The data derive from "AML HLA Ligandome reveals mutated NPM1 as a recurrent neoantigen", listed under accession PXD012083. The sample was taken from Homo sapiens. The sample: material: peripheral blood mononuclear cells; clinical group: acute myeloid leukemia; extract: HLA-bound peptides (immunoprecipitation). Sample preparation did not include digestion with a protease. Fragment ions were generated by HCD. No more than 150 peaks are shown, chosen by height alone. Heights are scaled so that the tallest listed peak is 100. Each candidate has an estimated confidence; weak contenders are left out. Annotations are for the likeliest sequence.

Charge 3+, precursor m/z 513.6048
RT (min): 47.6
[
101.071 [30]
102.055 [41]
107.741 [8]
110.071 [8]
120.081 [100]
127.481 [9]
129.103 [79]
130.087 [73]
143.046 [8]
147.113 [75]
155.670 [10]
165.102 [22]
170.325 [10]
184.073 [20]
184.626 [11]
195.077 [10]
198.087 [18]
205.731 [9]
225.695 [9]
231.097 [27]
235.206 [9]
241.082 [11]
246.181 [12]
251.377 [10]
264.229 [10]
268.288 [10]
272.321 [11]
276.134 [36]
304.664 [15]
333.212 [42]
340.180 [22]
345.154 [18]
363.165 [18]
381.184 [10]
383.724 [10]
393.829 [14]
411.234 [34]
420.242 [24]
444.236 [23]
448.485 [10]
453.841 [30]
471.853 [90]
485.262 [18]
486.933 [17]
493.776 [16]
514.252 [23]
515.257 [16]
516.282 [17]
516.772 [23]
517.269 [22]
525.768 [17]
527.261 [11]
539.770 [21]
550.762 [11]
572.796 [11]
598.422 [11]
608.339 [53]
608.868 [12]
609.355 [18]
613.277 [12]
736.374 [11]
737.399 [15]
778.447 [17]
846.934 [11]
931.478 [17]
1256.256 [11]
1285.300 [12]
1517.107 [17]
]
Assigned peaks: 147.113 [y1], 246.181 [y2], 333.212 [y3], 608.339 [y5], 778.447 [y7], 381.184 [b6(2+)], 539.770 [b9(2+)], 129.103 [y1-H2O], 130.087 [y1-NH3], 241.082 [b2-H2O], 102.055 [a1], 231.097 [a2], 345.154 [FQS-H2O internal], 363.165 [FQS internal], 101.071 [Q immonium], 120.081 [F immonium]
Best candidate: EEM[Oxidation]RKAGIFQSVK (prob. 99%)
Mods: oxidation on M3
Chemical formula: C66H111N19O21S
Theoretical neutral mass: 1537.7923 Da
Explained intensity: 42%
Cleavages seen: 6 of 12
Organism: Homo sapiens
Observed mass: 1537.793 Da